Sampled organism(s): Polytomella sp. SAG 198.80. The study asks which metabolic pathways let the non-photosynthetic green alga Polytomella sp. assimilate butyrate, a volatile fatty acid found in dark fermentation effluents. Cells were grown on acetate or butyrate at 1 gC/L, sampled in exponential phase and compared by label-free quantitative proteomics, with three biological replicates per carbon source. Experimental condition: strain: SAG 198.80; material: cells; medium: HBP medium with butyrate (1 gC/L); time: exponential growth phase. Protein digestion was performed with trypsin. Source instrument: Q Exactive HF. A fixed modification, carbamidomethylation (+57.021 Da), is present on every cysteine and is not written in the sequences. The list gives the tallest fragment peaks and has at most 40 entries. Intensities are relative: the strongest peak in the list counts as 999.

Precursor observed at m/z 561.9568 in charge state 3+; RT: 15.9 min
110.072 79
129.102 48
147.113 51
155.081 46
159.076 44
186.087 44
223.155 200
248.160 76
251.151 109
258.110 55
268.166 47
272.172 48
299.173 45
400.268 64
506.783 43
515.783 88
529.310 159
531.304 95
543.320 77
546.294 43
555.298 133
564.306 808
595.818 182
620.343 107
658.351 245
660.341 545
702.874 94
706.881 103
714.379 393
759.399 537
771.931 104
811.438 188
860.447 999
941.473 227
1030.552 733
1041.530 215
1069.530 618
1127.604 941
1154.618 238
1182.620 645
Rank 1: GEQELPGLTTEEKPR
Match confidence: confident, 99%
Mods: none
Elemental formula: C71H118N20O27
Monoisotopic mass: 1682.8475 Da
Precursor mass error: +0.6 ppm
Intensity explained: 52%
Bonds covered: 8 of 14
Order not shown by the fragments: G1-L5, G7-L8, P14-R15
Peak labels: 860.447 = y7; 1127.604 = y10; 564.306 = y10++; 1030.552 = y9; 759.399 = y6; 658.351 = y5; 529.310 = y4; 555.298 = y10-H2O++; 515.783 = y9++; 400.268 = y3; 258.110 = int. EQ; 272.172 = y2; 268.166 = int. LPG; 155.081 = int. PG; 159.076 = a2